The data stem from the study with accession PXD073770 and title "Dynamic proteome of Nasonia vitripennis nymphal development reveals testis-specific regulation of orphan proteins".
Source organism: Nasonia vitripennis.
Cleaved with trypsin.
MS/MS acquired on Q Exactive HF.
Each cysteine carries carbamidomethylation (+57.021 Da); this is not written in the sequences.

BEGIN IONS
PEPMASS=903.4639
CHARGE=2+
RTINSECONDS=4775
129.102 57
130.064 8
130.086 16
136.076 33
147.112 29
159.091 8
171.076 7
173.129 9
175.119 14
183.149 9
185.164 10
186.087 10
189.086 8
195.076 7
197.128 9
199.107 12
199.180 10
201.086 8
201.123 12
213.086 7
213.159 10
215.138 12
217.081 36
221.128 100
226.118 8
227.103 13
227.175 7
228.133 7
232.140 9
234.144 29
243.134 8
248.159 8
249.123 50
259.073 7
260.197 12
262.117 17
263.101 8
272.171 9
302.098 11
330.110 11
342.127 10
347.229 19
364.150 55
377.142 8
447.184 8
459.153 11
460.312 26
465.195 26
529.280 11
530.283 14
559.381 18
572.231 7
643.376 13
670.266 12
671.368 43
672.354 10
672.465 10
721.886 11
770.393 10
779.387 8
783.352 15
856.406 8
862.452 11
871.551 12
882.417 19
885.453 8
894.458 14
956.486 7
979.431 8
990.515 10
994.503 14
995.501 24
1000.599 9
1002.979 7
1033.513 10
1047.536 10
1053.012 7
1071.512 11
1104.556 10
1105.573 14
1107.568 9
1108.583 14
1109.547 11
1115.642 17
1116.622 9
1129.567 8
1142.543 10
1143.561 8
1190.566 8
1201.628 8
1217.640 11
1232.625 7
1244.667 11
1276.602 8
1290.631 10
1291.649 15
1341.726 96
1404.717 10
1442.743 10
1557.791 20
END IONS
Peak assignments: y1-H2O = 129.102, y1-NH3 = 130.086, y1 = 147.112, int LS-CO = 173.129, int IV-CO = 185.164, int DT-CO = 189.086, int TP = 199.107, int LL-CO = 199.180, int EA = 201.086, int LS = 201.123, int IV = 213.159, int DT = 217.081, a2 = 221.128, int PE = 227.103, int LL = 227.175, y2 = 234.144, b2 = 249.123, int FD = 263.101, int PED = 342.127, y3 = 347.229, b3 = 364.150, b4-H2O = 447.184, y4 = 460.312, b4 = 465.195, y5 = 559.381, int PEDEAQ = 670.266, y12++ = 671.368, y6 = 672.465, y13++ = 721.886, y14-H2O++ = 770.393, y8 = 871.551, parent-H2O++ = 894.458, y9 = 1000.599, y10 = 1115.642, y11 = 1244.667, y12 = 1341.726, y14 = 1557.791
ID: TFDTPEDEAQIVLLSK - high
Modifications: none; Elemental formula: C80H128N18O29; Theoretical neutral mass: 1804.9095 Da; Explained intensity: 56%; Protein: N-acetylneuraminate lyase (100124084, A0A7M7QZU3); Residues: 290-305; Precursor neutral mass: 1804.913 Da; Order taken from the database: T1-F2, A9-Q10